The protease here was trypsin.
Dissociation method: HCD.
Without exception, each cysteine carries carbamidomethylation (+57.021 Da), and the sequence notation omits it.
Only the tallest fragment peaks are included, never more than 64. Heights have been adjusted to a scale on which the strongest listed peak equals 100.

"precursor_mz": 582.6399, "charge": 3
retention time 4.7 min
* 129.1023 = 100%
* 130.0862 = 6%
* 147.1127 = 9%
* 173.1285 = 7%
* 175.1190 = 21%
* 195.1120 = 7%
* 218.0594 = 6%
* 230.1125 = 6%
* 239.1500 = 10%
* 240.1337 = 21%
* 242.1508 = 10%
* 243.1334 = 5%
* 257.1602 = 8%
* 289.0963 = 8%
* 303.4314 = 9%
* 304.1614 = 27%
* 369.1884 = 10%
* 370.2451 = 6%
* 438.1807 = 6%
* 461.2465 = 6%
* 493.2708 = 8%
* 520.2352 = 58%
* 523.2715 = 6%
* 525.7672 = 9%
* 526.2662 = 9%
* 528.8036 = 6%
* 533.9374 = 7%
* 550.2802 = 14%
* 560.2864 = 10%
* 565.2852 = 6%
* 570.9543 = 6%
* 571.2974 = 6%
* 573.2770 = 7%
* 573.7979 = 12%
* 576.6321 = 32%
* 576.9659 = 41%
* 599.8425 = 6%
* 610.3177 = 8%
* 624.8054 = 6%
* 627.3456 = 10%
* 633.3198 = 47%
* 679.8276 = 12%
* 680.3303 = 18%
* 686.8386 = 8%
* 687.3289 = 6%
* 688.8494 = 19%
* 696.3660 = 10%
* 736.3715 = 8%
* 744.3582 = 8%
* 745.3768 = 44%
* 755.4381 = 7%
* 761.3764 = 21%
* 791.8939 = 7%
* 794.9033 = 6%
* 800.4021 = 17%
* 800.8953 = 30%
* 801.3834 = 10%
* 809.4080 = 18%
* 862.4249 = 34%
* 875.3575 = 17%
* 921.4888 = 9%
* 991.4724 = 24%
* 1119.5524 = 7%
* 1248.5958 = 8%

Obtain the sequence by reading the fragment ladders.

The 3+ precursor at m/z 582.6399 corresponds to a neutral mass of 1744.898 Da.

y fragments, read from the C-terminus, starting with one water and one proton (19.018):
y1 175.1190: +156.1012 = R
y2 304.1614: +129.0424 = E
y4 520.2352: +216.0738 = possibly D + T, or E + S (order not shown)
y5 633.3198: +113.0846 = L/I
y6 761.3764: +128.0566 = Q
y7 862.4249: +101.0485 = T
y8 991.4724: +129.0475 = E
y9 1119.5524: +128.0800 = K
y10 1248.5958: +129.0434 = E
MH+ - last y ion: 497.31 = a gap (residues unknown)

b series, N-terminal end first, starting from the mass of a proton (1.007):
b2 257.1602: +256.1529 = possibly K + Q (order not shown)
b3 370.2451: +113.0849 = L/I
b5 627.3456: +257.1005 = possibly A + W, or C(+57.02) + P, or E + Q (order not shown)
b6 755.4381: +128.0925 = K

The complement of y 1248.5958 lies 128.07 from b 370.2451: Q

Result: <256.1529>LQEKETQL<216.0738>ER, incomplete where a mass is shown. L stands for leucine or isoleucine, which have the same mass.

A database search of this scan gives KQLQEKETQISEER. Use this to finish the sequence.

Gap 256.1529 -> KQ (256.154)
Gap 216.0738 -> SE (216.075)
Whole peptide: calculated 1744.896 Da, measured 1744.898.

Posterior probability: 99%
Assignments: y1 at 175.1190, int(TQ) at 230.1125, b2-H2O at 239.1500, b2-NH3 at 240.1337, int(QL) at 242.1508, b2 at 257.1602, y2 at 304.1614, b3 at 370.2451, b8++ at 493.2708, y4 at 520.2352, y9++ at 560.2864, parent-H2O+++ at 576.6321, parent-NH3+++ at 576.9659, b5-NH3 at 610.3177, y10++ at 624.8054, b5 at 627.3456, y5 at 633.3198, y11-H2O++ at 679.8276, y11-NH3++ at 680.3303, y12-H2O++ at 736.3715, y6-NH3 at 744.3582, y12++ at 745.3768, b6 at 755.4381, y6 at 761.3764, y13-H2O++ at 800.4021, y13-NH3++ at 800.8953, y13++ at 809.4080, y7 at 862.4249, y8 at 991.4724, y9 at 1119.5524, y10 at 1248.5958